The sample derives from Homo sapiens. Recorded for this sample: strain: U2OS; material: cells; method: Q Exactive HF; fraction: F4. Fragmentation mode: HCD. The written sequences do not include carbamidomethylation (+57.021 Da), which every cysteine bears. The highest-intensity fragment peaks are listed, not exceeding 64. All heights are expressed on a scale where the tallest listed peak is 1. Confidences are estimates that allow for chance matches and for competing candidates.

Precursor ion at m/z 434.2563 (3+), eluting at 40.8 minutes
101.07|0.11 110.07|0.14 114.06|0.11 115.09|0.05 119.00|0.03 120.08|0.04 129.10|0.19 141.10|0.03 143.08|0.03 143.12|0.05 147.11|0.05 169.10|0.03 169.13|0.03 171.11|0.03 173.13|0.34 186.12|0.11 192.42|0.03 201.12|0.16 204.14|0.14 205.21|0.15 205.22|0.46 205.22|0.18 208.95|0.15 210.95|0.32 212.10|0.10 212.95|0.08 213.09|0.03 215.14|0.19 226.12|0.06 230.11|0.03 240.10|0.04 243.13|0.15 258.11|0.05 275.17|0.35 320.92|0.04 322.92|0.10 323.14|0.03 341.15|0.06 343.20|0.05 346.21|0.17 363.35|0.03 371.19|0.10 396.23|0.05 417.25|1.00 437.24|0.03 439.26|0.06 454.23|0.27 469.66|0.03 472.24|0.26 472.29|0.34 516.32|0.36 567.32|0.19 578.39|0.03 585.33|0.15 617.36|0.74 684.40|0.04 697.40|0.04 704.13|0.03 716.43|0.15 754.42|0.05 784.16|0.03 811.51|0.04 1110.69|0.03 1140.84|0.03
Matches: {"IEQTLVTVAAAGK": "99%"}
Modifications: none
Formula: C57H101N15O19
Calculated mass: 1299.7398 Da
Share of listed intensity explained: 67%
Bonds covered: 11 of 12
Organism: Homo sapiens
Neutral mass: 1299.747 Da
Order not fixed by the main ion series: I1-E2
Peak assignments: immonium Q (101.07) | int. AA-CO (115.09) | y1-H2O (129.10) | int. AA (143.08) | int. VA-CO (143.12) | y1 (147.11) | int. VA (171.11) | int. VT-CO (173.13) | y2-H2O (186.12) | int. VT (201.12) | y2 (204.14) | int. QT-H2O (212.10) | a2 (215.14) | int. QT (230.11) | int. EQ-H2O (240.10) | b2 (243.13) | int. EQ (258.11) | y3 (275.17) | a3 (343.20) | y4 (346.21) | b3 (371.19) | y5 (417.25) | b4-H2O (454.23) | b4 (472.24) | y6 (516.32) | b5-H2O (567.32) | b5 (585.33) | y7 (617.36) | b6 (684.40) | y8 (716.43) | y9-H2O (811.51)